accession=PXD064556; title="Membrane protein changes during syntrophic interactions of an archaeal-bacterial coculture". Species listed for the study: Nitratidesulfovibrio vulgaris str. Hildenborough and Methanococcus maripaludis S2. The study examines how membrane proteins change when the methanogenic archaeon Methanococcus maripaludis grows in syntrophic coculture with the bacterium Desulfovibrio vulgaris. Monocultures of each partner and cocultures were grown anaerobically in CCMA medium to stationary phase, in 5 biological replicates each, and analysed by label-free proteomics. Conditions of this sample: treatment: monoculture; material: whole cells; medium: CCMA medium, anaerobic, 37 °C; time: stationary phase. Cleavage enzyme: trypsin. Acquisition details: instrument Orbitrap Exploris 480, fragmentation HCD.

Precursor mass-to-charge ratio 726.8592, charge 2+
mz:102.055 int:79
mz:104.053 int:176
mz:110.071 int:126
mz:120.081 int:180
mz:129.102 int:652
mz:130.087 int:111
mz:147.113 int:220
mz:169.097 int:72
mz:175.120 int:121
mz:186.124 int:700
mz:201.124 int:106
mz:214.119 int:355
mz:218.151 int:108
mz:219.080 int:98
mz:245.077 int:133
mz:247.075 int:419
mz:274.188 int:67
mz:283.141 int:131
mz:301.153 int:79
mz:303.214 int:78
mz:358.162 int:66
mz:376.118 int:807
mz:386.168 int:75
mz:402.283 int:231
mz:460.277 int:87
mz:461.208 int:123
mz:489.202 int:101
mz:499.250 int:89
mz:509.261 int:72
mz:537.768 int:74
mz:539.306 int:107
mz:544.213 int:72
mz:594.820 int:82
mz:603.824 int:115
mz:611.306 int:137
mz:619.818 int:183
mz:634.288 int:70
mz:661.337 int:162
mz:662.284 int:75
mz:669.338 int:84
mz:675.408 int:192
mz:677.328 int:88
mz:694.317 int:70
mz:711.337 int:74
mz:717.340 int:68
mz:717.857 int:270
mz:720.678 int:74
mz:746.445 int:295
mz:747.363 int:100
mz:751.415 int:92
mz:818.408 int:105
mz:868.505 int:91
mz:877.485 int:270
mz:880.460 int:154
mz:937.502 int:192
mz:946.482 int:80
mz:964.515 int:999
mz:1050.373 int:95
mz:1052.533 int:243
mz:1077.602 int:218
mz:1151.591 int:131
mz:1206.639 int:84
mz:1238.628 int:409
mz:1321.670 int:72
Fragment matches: 147.113 (y1), 218.151 (y2), 460.277 (y4), 675.408 (y6), 746.445 (y7), 877.485 (y8), 964.515 (y9), 1077.602 (y10), 539.306 (y10^2), 1206.639 (y11), 603.824 (y11^2), 1321.670 (y12), 661.337 (y12^2), 247.075 (b2), 376.118 (b3), 489.202 (b4), 129.102 (y1-18), 130.087 (y1-17), 201.124 (y2-17), 594.820 (y11-18^2), 219.080 (a2), 461.208 (a4), 717.857 (parent-18^2), 245.077 (int(DE)), 358.162 (int(DEI)), 102.055 (immonium E), 104.053 (immonium M)
Leading candidate: MDEISMASKELAK
P(correct): 99%
Elemental formula: C60H105N15O22S2; Monoisotopic mass: 1451.7000 Da; Precursor mass error: +2.6 ppm; Explained intensity: 54%; Bonds covered: 10 of 12; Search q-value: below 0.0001; From protein: Uncharacterized protein (MMP0134, Q6M0Y4); Position in protein: 1-13; Protein's organism: Methanococcus maripaludis; Precursor neutral mass: 1451.704 Da